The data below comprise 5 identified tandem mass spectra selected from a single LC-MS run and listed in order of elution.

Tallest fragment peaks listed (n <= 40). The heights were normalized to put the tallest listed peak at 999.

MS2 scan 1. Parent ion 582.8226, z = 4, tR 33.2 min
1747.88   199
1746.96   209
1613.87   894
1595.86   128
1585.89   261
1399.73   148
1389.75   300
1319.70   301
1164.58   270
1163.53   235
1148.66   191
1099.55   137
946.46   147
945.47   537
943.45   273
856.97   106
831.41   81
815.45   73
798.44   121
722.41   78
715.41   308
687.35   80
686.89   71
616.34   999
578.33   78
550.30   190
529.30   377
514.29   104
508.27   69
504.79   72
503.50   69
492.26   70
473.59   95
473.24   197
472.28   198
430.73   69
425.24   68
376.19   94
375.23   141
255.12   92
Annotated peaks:
616.34  y6
1613.87  b17
529.30  y5
715.41  y7
472.28  y4
1399.73  b15-H2O
375.23  y3
1595.86  b17-H2O
798.44  b17-H2O++
856.97  b18++
376.19  b8++
578.33  prec-H2O++++
504.79  y10++
Putative peptide: SGPGTHLTVSAKPSPPVVSGPTVR (confidence 0.90)
Formula: C102H170N30O32

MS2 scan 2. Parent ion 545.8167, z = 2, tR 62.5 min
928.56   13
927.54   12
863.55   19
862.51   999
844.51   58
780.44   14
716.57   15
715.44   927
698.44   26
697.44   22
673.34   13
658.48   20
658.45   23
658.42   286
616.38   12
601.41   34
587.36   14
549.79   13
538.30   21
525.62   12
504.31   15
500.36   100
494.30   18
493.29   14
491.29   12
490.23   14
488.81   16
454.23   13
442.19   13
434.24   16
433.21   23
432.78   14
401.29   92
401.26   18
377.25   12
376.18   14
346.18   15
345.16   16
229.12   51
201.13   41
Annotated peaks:
862.51  y8
715.44  y7
658.42  y6
500.36  y4
401.29  y3
844.51  y8-H2O
229.12  b2
201.13  a2
601.41  y5
433.21  b4
697.44  y7-H2O
376.18  b3
490.23  b5
Putative peptide: DIFGGTVLLR (confidence 0.99)
Formula: C50H83N13O14

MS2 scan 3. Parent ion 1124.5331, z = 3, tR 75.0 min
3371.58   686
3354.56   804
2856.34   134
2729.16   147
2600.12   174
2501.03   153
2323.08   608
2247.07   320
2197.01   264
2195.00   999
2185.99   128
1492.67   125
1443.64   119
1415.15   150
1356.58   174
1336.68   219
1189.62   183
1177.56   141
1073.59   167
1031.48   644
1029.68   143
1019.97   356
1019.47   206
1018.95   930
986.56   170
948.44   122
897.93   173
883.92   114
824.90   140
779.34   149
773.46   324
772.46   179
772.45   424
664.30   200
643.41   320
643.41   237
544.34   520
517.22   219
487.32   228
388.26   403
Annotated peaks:
2195.00  y20
1018.95  b18++
3371.58  prec
1031.48  b9-H2O
2323.08  y21
544.34  y5
388.26  y3
643.41  y6
487.32  y4
517.22  b4
664.30  b5
772.46  y7
1356.58  b24-NH3++
2600.12  b23
897.93  y16++
986.56  y9
1073.59  y10
2501.03  b22
2729.16  b24
824.90  y15-NH3++
1492.67  b27++
948.44  y17++
Putative peptide: (-17.03)-QYEIFNGTLKPDSTESNEFDSDVEVGVLQK (confidence 0.99)
Formula: C148H223N35O55

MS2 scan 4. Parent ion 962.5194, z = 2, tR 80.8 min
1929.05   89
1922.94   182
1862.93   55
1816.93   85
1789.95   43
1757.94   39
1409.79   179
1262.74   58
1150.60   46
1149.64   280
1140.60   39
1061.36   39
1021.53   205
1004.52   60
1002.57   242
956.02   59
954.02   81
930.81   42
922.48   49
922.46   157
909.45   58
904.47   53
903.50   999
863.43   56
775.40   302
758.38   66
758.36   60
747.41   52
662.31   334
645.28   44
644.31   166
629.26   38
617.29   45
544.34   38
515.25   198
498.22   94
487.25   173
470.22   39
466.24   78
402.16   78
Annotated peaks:
903.50  y8
662.31  b6
775.40  b7
1149.64  y10
1002.57  y9
1021.53  b9
515.25  b5
1409.79  y12
487.25  a5
644.31  b6-H2O
922.46  b8
498.22  b5-NH3
954.02  prec-NH3++
466.24  y4
402.16  b4
758.38  b7-NH3
1004.52  b9-NH3
1262.74  y11
904.47  b8-H2O
645.28  b6-NH3
Putative peptide: ASENIFLFVPNLIGYAR (confidence 0.90)
Formula: C91H138N22O24

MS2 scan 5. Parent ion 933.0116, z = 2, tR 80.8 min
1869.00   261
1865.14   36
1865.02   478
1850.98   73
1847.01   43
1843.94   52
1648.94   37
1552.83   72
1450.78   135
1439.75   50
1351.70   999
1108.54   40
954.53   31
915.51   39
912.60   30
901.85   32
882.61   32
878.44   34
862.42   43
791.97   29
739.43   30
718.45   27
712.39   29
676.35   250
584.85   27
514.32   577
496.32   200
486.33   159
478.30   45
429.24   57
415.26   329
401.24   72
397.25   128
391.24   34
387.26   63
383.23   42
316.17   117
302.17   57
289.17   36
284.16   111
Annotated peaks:
1351.70  y11
514.32  b5
1865.02  prec
415.26  b4
676.35  y11++
496.32  b5-H2O
1450.78  y12
397.25  b4-H2O
284.16  b3-H2O
401.24  internal-STLV
387.26  a4
302.17  b3
391.24  y3
739.43  b7
Putative peptide: LSTLVPQFNFLDVFPK (confidence 0.90)
Formula: C91H137N19O23

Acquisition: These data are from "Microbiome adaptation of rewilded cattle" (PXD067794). The biological source of the sample is Bos taurus. The study examines the gut microbiome of a herd of rewilded cattle foraging on forest plants, grasses and seaweeds, using metagenomics, metaproteomics and plant DNA sequencing. Faecal samples from one collection period were analysed by metaproteomics to see which forages are digested and how microbial functions look. Conditions of this sample: material: feces; setting: rewilded free-ranging herd, forest and coastal foraging; extract: microbial cell protein, in-gel tryptic digest. The peptides come from proteins digested with trypsin. Instrument | timsTOF Pro.